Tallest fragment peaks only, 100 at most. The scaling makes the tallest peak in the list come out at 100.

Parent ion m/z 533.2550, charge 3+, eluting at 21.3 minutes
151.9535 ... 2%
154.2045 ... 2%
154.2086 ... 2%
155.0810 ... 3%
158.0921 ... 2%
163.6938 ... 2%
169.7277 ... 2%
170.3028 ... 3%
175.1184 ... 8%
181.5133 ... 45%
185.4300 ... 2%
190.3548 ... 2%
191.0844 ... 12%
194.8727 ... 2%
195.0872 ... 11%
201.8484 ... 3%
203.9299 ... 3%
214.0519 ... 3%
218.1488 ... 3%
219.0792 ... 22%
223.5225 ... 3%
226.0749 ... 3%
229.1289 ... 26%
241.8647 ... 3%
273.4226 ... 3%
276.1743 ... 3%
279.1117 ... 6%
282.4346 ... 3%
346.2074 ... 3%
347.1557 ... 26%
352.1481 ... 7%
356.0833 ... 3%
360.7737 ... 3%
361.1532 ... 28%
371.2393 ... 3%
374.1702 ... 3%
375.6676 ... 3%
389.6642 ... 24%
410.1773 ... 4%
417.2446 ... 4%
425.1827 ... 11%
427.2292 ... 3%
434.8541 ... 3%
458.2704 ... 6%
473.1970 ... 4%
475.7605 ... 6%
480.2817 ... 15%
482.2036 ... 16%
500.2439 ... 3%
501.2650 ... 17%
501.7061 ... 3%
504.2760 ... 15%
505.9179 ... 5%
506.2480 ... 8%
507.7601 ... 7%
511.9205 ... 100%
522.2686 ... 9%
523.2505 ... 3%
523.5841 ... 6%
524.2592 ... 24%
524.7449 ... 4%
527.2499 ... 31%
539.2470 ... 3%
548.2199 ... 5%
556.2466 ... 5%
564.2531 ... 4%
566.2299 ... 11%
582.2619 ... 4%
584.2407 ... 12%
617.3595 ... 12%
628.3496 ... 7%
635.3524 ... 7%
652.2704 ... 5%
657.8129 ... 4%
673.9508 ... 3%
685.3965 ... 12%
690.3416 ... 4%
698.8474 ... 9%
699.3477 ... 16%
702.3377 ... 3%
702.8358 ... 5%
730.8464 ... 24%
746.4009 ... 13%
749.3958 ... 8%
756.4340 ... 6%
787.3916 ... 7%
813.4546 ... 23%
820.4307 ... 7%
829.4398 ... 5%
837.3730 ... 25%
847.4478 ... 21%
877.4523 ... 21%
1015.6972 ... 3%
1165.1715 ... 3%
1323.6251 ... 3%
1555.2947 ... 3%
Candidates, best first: {"HGSQSSHGANLSLM(ox)R": "firm"}
PTMs: oxidation on M14; Chemical formula: C63H104N24O23S; Calculated mass: 1596.7427 Da; Mass error: +0.3 ppm; Matched intensity: 48%; Bonds covered: 11 of 14; Species: Chlamydomonas reinhardtii; Measured neutral mass: 1596.743 Da; Residues the ladder does not order: S3-Q4, L13-M14
What each peak is: y1-NH3 = 158.0921, y1 = 175.1184, b2 = 195.0872, b7-H2O++ = 352.1481, b7++ = 361.1532, y3-CH4SO = 371.2393, b8++ = 389.6642, b4 = 410.1773, b9++ = 425.1827, y4-CH4SO = 458.2704, b10-H2O++ = 473.1970, y9-CH4SO++ = 475.7605, b10++ = 482.2036, y9++ = 507.7601, precursor-CH4SO+++ = 511.9205, y4 = 522.2686, precursor-H2O+++ = 527.2499, a6 = 556.2466, b6-H2O = 566.2299, b12++ = 582.2619, b6 = 584.2407, y5 = 635.3524, y6-CH4SO = 685.3965, y14-CH4SO++ = 698.8474, y13++ = 702.3377, y14++ = 730.8464, y6 = 749.3958, y7-CH4SO = 756.4340, y8-CH4SO = 813.4546, y7 = 820.4307, y8 = 877.4523

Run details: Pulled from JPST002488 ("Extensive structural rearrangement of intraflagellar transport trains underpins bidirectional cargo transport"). Species: Chlamydomonas reinhardtii. Recorded for this sample: strain: CC-4422 (dhc1b-3, mt+); genotype: dhc1b-3 temperature-sensitive dynein-2 heavy chain mutant; material: cilia; treatment: 34 °C for 10 hours, in situ DSSO cross-linking; medium: Tris-acetate-phosphate (TAP); extract: DSSO cross-linked peptides, size exclusion chromatography fraction; fraction: SEC B12. Proteins were proteolysed with trypsin. The peptides were measured on Orbitrap Eclipse.